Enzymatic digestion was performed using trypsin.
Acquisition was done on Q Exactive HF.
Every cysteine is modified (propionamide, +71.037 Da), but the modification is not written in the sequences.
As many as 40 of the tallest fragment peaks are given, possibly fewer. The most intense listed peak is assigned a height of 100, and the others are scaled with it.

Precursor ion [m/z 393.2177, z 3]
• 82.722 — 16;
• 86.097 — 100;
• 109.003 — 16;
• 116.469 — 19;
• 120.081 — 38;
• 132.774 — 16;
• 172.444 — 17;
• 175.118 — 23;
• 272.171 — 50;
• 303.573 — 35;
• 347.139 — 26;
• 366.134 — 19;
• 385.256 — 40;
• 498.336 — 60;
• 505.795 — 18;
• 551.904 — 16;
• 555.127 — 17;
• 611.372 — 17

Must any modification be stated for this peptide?
Yes, record oxidation on M1.

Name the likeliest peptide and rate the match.
1) M[Oxidation]AQFSVLLPR - 0.99

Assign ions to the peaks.
y1	175.118
y2	272.171
y3	385.256
y4	498.336
b3	347.139
imm L/I	86.097
imm F	120.081

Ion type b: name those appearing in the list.
b3.

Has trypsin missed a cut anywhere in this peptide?
None present.

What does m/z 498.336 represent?
The ion at m/z 498.336 is y4, corresponding to the last 4 residues (LLPR), charge 1+.